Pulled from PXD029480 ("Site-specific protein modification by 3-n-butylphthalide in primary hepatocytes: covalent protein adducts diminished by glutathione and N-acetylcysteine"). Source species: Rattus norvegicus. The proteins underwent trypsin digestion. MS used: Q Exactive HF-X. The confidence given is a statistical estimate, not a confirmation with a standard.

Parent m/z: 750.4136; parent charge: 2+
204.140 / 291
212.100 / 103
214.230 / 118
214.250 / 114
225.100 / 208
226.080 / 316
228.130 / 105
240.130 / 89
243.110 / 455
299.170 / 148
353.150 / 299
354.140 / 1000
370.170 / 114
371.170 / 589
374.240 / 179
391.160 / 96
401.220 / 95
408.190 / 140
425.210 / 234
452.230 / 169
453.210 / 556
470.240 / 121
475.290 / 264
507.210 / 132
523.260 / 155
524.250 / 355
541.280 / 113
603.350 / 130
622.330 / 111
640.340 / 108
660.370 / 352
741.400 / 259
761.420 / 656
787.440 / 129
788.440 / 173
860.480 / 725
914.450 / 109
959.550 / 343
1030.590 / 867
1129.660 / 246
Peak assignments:
| m/z | ion |
|---|---|
| 225.100 | b2-18 |
| 226.080 | b2-17 |
| 243.110 | b2 |
| 299.170 | int. QVA |
| 354.140 | b3-17 |
| 371.170 | b3 |
| 374.240 | y4 |
| 452.230 | b4-18 |
| 453.210 | b4-17 |
| 470.240 | b4 |
| 475.290 | y5 |
| 523.260 | b5-18 |
| 524.250 | b5-17 |
| 541.280 | b5 |
| 603.350 | y7 |
| 622.330 | b6-18 |
| 640.340 | b6 |
| 660.370 | y8 |
| 741.400 | precursor-18^2+ |
| 761.420 | y9 |
| 860.480 | y10 |
| 959.550 | y11 |
| 1030.590 | y12 |
| 1129.660 | y13 |
Peptide call: QNQVAVVTGGATGIGK - high, 99%
Elemental formula: C63H110N20O22 | Calculated monoisotopic mass: 1498.8104 Da | Precursor error: +1.5 ppm | Protein's organism: Rattus norvegicus